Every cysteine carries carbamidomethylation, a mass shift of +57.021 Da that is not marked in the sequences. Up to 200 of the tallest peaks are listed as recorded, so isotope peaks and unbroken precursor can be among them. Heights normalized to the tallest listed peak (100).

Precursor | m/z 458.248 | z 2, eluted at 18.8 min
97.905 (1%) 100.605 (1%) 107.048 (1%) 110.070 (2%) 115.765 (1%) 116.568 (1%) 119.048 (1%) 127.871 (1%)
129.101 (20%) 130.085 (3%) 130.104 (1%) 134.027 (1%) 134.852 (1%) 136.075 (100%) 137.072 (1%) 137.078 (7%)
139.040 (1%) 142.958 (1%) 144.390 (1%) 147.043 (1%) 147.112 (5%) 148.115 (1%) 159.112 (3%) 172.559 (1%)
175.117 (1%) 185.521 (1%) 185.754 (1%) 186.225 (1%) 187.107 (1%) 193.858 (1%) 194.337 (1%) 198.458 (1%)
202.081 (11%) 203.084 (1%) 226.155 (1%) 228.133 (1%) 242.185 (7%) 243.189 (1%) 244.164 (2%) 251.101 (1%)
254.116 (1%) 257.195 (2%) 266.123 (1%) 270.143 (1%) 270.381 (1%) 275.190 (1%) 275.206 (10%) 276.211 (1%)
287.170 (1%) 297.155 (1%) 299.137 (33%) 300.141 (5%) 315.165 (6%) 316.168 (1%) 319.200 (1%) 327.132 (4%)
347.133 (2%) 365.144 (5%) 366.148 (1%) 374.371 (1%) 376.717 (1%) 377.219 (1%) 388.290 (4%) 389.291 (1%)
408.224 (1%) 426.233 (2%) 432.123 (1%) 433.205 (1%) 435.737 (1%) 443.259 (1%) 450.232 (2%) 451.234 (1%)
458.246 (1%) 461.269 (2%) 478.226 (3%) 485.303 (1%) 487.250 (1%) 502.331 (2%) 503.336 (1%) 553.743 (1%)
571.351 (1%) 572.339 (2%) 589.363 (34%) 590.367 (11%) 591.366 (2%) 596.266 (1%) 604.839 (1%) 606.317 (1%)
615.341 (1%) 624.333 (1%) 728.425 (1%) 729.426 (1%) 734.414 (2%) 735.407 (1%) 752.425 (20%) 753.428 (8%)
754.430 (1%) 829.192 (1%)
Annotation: 147.112 y1, 275.206 y2, 388.290 y3, 502.331 y4, 589.363 y5, 752.425 y6, 376.717 y6(2+), 327.132 b2, 129.101 y1-18, 130.085 y1-17, 257.195 y2-18, 485.303 y4-17, 571.351 y5-18, 572.339 y5-17, 734.414 y6-18, 299.137 a2, 458.246 prec(2+), 202.081 internal SN, 228.133 internal NL, 242.185 internal LK, 251.101 internal YS, 297.155 internal SNL-18, 315.165 internal SNL, 347.133 internal YSN-18, 365.144 internal YSN, 443.259 internal SNLK, 478.226 internal YSNL, 136.075 imm. Y, 130.104 y1-18 13C, 137.078 imm. Y 13C, 148.115 y1 13C, 203.084 internal SN 13C, 243.189 internal LK 13C, 276.211 y2 13C, 300.141 a2 13C, 316.168 internal SNL 13C, 366.148 internal YSN 13C, 377.219 y6(2+) 13C, 389.291 y3 13C, 503.336 y4 13C, 590.367 y5 13C, 591.366 y5 13C2, 753.428 y6 13C, 754.430 y6 13C2
What it could be:
  YYSNLKK 0.99
Modifications: none
Molecular formula: C43H66N10O12
Intensity explained: 87%
Bond coverage: 6 of 6
From protein: histidine kinase (Fjoh_3399, A5FEG2)
Species: Flavobacterium johnsoniae
Observed mass: 914.481 Da

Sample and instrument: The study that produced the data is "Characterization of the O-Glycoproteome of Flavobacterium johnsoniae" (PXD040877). Sample species: Flavobacterium johnsoniae UW101. Sample details: strain: UW101; material: soluble fraction; extract: SDS-PAGE gel bands, trypsin digest. Protease used: trypsin. Data acquired on Orbitrap Fusion Lumos.